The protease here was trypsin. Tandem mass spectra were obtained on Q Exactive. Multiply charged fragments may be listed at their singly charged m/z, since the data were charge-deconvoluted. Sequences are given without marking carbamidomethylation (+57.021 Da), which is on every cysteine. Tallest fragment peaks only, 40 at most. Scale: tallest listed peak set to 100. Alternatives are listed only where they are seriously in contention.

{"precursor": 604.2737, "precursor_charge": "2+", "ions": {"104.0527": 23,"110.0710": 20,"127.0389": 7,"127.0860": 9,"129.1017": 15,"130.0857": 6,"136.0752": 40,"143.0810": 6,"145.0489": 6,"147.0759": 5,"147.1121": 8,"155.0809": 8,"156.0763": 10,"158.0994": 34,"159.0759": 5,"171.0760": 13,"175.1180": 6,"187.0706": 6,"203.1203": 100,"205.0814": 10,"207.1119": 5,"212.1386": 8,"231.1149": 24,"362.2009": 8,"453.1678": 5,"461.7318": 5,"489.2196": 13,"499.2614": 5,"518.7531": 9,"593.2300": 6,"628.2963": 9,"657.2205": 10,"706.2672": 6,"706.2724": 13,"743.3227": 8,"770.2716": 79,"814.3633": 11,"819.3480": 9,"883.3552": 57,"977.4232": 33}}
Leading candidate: MVYADEHSAGK - 99%
Formula: C51H78N14O18S | Precursor mass error: -0.9 ppm | Explained intensity: 52% | Backbone bonds with an ion: 7 of 10 | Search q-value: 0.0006 | Precursor neutral mass: 1206.533 Da | Residues whose order the peaks leave open: M1-V2, S8-G10
Annotated peaks: 147.1121: y1 | 362.2009: y4 | 499.2614: y5 | 628.2963: y6 | 743.3227: y7 | 814.3633: y8 | 977.4232: y9 | 489.2196: y9^2 | 231.1149: b2 | 129.1017: y1-H2O | 130.0857: y1-NH3 | 203.1203: a2 | 159.0759: int(SA) | 187.0706: int(AD) | 453.1678: int(ADEH) | 104.0527: imm M | 110.0710: imm H | 136.0752: imm Y